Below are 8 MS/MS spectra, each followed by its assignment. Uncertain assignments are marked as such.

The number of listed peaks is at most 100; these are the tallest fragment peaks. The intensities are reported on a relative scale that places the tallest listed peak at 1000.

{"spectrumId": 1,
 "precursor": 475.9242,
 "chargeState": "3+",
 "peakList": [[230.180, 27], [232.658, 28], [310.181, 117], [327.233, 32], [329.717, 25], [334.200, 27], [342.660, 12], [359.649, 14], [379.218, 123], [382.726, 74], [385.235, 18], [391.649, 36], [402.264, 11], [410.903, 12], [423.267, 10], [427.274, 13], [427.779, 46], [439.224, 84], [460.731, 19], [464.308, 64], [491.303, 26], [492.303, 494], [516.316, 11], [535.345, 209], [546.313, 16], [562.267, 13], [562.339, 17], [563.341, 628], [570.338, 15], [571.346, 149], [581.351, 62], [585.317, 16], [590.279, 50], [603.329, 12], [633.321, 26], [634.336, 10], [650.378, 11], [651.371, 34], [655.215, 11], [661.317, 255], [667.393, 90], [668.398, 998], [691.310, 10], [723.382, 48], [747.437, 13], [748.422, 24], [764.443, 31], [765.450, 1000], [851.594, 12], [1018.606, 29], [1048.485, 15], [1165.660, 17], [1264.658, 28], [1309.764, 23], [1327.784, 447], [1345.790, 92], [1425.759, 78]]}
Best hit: R(+6)FS(ph)LAPPK(+4)EER(+6), probability 99%
Modifications: a heavy SILAC label on R1, phosphorylation on S3, a SILAC label on K8 and a heavy SILAC label on R11 | Mass error: -0.7 ppm | Cleavages seen: 6 of 10
Peaks accounted for:
| m/z | ion |
|---|---|
| 310.181 | y2 +ER(+6) |
| 439.224 | y3 +E |
| 571.346 | y4 +K(+4) |
| 668.398 | y5 +P |
| 765.450 | y6 +P |
| 590.279 | b4 |
| 661.317 | b5 +A |
| 651.371 | y5-NH3 |
| 747.437 | y6-H2O |
| 748.422 | y6-NH3 |
| 1165.660 | y10-H3PO4 |
| 379.218 | b3-H3PO4 |
| 492.303 | b4-H3PO4 |
| 563.341 | b5-H3PO4 |
| 1018.606 | b9-H3PO4 |
| 633.321 | a5 |
| 1425.759 | prec |
| 230.180 | internal PK(+4) |
| 327.233 | internal PPK(+4) |
| 585.317 | internal PPK(+4)EE |

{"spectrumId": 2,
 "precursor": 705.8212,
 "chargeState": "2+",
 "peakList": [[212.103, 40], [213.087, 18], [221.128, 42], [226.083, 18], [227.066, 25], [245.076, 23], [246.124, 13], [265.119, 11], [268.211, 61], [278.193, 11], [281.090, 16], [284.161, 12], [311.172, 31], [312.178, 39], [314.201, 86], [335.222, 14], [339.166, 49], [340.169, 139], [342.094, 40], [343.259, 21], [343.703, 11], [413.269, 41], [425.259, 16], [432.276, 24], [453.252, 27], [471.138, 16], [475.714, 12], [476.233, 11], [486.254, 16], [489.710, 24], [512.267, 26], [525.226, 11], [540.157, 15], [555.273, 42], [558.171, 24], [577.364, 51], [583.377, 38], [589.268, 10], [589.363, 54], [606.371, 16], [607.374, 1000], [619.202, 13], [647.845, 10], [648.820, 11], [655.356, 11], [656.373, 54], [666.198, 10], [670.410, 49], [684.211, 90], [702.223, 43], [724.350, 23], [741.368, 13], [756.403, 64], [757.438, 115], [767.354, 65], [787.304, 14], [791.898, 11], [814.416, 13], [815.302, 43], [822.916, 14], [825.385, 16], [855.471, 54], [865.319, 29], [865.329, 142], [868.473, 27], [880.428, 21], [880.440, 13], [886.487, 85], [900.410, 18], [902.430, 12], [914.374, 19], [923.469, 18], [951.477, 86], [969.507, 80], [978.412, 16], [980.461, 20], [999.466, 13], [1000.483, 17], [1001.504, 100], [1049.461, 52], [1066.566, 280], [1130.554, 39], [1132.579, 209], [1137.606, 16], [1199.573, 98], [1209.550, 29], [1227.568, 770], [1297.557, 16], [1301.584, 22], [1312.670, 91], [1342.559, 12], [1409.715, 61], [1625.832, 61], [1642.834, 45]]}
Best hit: IS(ph)EDESSGLVYK(+4), probability 90%
Modifications: phosphorylation on S2 and a SILAC label on K12 | Mass error: +0.9 ppm | Cleavages seen: 9 of 11
Peaks accounted for:
| m/z | ion |
|---|---|
| 314.201 | y2 +YK(+4) |
| 413.269 | y3 +V |
| 583.377 | y5 +GL |
| 670.410 | y6 +S |
| 757.438 | y7 +S |
| 886.487 | y8 +E |
| 1001.504 | y9 +D |
| 1130.554 | y10 +E |
| 1297.557 | y11 +S(ph) |
| 281.090 | b2 +IS(ph) |
| 868.473 | y8-H2O |
| 1199.573 | y11-H3PO4 |
| 787.304 | b8-H3PO4 |
| 900.410 | b9-H3PO4 |
| 999.466 | b10-H3PO4 |

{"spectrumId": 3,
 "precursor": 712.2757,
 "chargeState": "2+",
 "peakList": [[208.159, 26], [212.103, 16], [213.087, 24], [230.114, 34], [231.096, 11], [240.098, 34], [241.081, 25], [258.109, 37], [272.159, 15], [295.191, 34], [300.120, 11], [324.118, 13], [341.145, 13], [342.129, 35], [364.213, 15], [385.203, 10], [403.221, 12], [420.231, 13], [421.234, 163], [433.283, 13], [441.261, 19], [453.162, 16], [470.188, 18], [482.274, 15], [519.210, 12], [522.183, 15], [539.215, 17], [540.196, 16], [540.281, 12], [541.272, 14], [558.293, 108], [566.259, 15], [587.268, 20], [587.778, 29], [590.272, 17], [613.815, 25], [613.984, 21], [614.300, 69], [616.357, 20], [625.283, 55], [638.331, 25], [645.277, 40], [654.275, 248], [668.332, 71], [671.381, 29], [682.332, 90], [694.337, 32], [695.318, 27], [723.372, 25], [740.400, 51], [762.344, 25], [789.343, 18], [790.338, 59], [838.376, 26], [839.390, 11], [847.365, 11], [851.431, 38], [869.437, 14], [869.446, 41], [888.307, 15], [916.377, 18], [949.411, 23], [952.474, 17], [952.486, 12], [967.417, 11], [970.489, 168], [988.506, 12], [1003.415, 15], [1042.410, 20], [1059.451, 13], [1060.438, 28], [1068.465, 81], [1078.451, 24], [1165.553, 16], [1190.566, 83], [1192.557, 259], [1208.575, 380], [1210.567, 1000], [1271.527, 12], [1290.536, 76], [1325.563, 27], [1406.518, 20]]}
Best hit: QETES(ph)LHGS(ph)SGK(+4), probability 80% or QETES(ph)LHGSS(ph)GK(+4), probability 15% or QET(ph)ESLHGS(ph)SGK(+4), probability 5%
Peaks accounted for (top candidate):
| m/z | ion |
|---|---|
| 208.159 | y2 +GK(+4) |
| 295.191 | y3 +S |
| 519.210 | y5 +GS(ph) |
| 258.109 | b2 +QE |
| 364.213 | y4-H3PO4 |
| 421.234 | y5-H3PO4 |
| 558.293 | y6-H3PO4 |
| 671.381 | y7-H3PO4 |
| 838.376 | y8-H3PO4 |
| 967.417 | y9-H3PO4 |
| 1068.465 | y10-H3PO4 |
| 240.098 | b2-H2O |
| 241.081 | b2-NH3 |
| 341.145 | b3-H2O |
| 342.129 | b3-NH3 |
| 470.188 | b4-H2O |
| 888.307 | b7-NH3 |
| 230.114 | a2 |
| 839.390 | y8-H3PO4 M+1 |

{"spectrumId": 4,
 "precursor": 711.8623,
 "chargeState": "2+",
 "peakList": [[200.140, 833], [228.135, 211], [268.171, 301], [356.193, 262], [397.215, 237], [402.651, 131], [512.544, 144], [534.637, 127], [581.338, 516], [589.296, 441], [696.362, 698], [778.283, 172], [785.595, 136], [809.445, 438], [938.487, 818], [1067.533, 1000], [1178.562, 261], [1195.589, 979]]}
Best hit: NLQEEIDALESR(+6), probability 99%
Modifications: a heavy SILAC label on R12 | Mass error: +0.5 ppm | Cleavages seen: 8 of 11
Peaks accounted for:
| m/z | ion |
|---|---|
| 268.171 | y2 +SR(+6) |
| 397.215 | y3 +E |
| 581.338 | y5 +AL |
| 696.362 | y6 +D |
| 809.445 | y7 +I |
| 938.487 | y8 +E |
| 1067.533 | y9 +E |
| 1195.589 | y10 +Q |
| 228.135 | b2 +NL |
| 356.193 | b3 +Q |
| 1178.562 | y10-NH3 |
| 589.296 | y10-H2O 2+ |
| 200.140 | a2 |

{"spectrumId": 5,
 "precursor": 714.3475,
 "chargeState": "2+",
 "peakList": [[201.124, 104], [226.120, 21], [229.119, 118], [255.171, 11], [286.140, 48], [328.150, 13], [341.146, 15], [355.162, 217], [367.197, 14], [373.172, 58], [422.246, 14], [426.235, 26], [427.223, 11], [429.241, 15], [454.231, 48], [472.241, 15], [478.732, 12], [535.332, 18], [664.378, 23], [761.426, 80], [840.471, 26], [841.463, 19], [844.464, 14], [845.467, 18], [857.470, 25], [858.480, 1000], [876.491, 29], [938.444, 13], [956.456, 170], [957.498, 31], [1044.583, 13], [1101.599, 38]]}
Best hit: DLGSVPPELTAS(ph)R(+6), probability 55% or DLGSVPPELT(ph)ASR(+6), probability 40%
Peaks accounted for (top candidate):
| m/z | ion |
|---|---|
| 956.456 | y8 |
| 478.732 | y8 2+ |
| 229.119 | b2 +DL |
| 286.140 | b3 +G |
| 373.172 | b4 +S |
| 472.241 | b5 +V |
| 422.246 | y4-H3PO4 |
| 535.332 | y5-H3PO4 |
| 664.378 | y6-H3PO4 |
| 761.426 | y7-H3PO4 |
| 858.480 | y8-H3PO4 |
| 938.444 | y8-H2O |
| 1044.583 | y10-H3PO4 |
| 1101.599 | y11-H3PO4 |
| 355.162 | b4-H2O |
| 454.231 | b5-H2O |
| 201.124 | a2 |

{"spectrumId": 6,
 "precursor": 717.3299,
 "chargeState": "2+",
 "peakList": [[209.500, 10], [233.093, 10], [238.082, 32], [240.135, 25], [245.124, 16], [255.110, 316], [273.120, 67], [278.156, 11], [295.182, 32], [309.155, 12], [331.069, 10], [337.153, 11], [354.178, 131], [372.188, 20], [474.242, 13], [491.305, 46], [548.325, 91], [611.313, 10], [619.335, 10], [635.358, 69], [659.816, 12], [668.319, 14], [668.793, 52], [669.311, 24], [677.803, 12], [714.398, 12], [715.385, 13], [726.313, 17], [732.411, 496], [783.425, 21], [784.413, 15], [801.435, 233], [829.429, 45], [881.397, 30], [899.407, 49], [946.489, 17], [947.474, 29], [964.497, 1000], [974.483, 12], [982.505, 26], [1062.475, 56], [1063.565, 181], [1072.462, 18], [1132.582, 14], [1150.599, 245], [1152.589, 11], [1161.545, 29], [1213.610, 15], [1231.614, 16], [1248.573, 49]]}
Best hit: NASVYS(ph)PSGPVNR(+6), probability 99%
Modifications: phosphorylation on S6 and a heavy SILAC label on R13 | Mass error: +0.6 ppm | Cleavages seen: 9 of 12
Peaks accounted for:
| m/z | ion |
|---|---|
| 295.182 | y2 +NR(+6) |
| 491.305 | y4 +PV |
| 548.325 | y5 +G |
| 635.358 | y6 +S |
| 732.411 | y7 +P |
| 899.407 | y8 +S(ph) |
| 1062.475 | y9 +Y |
| 1161.545 | y10 +V |
| 1248.573 | y11 +S |
| 273.120 | b3 +NAS |
| 372.188 | b4 +V |
| 278.156 | y2-NH3 |
| 714.398 | y7-H2O |
| 715.385 | y7-NH3 |
| 801.435 | y8-H3PO4 |
| 881.397 | y8-H2O |
| 964.497 | y9-H3PO4 |
| 1063.565 | y10-H3PO4 |
| 1150.599 | y11-H3PO4 |
| 255.110 | b3-H2O |
| 354.178 | b4-H2O |
| 245.124 | a3 |
| 331.069 | internal YS(ph) |

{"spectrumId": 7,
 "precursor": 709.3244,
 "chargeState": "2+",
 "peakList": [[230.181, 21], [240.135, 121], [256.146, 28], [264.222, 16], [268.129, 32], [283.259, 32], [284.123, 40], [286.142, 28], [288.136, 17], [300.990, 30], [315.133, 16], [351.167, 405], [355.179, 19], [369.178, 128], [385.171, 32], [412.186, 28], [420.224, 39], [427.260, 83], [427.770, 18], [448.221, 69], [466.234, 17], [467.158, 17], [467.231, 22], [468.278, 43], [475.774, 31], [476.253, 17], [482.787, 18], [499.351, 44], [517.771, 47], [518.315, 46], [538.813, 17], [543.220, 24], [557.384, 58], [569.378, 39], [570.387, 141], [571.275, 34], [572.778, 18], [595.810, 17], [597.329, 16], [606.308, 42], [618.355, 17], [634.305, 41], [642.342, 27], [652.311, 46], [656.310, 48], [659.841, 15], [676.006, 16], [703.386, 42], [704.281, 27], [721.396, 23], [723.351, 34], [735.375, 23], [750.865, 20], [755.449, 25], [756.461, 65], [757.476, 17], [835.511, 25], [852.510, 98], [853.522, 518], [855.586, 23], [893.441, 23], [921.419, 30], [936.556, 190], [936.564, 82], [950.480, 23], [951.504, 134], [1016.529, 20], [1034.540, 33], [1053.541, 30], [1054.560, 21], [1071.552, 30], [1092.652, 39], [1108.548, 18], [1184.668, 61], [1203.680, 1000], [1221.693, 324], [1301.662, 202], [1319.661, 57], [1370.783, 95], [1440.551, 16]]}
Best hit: EGVT(ph)PWAS(ph)FK(+4)K(+4), probability 99%
Modifications: phosphorylation on T4, phosphorylation on S8, a SILAC label on K10 and a SILAC label on K11 | Mass error: +0.8 ppm | Cleavages seen: 4 of 10
Peaks accounted for:
| m/z | ion |
|---|---|
| 283.259 | y2 +K(+4)K(+4) |
| 597.329 | y4 +S(ph)F |
| 951.504 | y7 +PWA |
| 476.253 | y7 2+ |
| 286.142 | b3 +EGV |
| 467.158 | b4 +T(ph) |
| 499.351 | y4-H3PO4 |
| 570.387 | y5-H3PO4 |
| 853.522 | y7-H3PO4 |
| 1034.540 | y8-H3PO4 |
| 517.771 | y8-H3PO4 2+ |
| 268.129 | b3-H2O |
| 369.178 | b4-H3PO4 |
| 466.234 | b5-H3PO4 |
| 652.311 | b6-H3PO4 |
| 723.351 | b7-H3PO4 |
| 355.179 | internal PWA |

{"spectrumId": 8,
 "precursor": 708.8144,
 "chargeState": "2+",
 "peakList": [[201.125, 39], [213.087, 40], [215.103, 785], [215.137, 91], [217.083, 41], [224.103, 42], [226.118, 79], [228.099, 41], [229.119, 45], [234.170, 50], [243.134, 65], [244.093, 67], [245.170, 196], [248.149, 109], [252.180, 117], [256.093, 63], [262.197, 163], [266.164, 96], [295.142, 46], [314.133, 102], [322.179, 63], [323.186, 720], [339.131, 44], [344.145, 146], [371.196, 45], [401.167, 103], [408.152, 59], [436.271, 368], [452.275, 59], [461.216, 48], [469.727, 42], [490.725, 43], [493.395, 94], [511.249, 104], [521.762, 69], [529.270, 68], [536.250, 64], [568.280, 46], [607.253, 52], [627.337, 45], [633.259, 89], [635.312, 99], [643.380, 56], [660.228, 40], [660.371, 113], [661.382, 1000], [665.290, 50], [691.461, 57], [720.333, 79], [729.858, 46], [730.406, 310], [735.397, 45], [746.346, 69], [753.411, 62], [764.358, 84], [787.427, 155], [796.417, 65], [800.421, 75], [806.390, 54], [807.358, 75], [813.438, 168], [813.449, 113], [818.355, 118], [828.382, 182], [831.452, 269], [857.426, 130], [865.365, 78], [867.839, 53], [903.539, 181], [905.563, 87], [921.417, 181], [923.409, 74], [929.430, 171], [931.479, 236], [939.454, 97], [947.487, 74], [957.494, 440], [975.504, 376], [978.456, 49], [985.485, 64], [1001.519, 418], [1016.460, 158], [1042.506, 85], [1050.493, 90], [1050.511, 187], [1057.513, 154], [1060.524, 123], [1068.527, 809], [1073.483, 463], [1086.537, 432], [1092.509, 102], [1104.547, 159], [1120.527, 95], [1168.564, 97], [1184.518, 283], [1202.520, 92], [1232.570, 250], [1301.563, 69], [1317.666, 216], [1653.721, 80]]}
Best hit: DVEGSTS(ph)PQIGDK(+4), probability 99%
Modifications: phosphorylation on S7 and a SILAC label on K13 | Mass error: +1.6 ppm | Cleavages seen: 9 of 12
Peaks accounted for:
| m/z | ion |
|---|---|
| 266.164 | y2 +DK(+4) |
| 323.186 | y3 +G |
| 436.271 | y4 +I |
| 661.382 | y6 +PQ |
| 828.382 | y7 +S(ph) |
| 929.430 | y8 +T |
| 1016.460 | y9 +S |
| 1073.483 | y10 +G |
| 1202.520 | y11 +E |
| 215.103 | b2 +DV |
| 344.145 | b3 +E |
| 401.167 | b4 +G |
| 730.406 | y7-H3PO4 |
| 831.452 | y8-H3PO4 |
| 975.504 | y10-H3PO4 |
| 1104.547 | y11-H3PO4 |
| 1184.518 | y11-H2O |
| 201.125 | internal VE-CO |
| 226.118 | internal PQ |
| 229.119 | internal VE |
| 511.249 | internal PQIGD |

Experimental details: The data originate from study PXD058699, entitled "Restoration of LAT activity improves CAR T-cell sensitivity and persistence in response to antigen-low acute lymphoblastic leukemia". The sample is from Homo sapiens. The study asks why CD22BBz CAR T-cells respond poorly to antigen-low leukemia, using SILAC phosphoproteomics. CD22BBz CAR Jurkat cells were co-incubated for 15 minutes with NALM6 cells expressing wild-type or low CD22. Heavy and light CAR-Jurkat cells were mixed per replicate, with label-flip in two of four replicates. Digestion of the proteins employed trypsin. For these measurements the instrument was Q Exactive HF-X. Processing: isotope clusters collapsed and converted to charge 1; other peaks left as measured.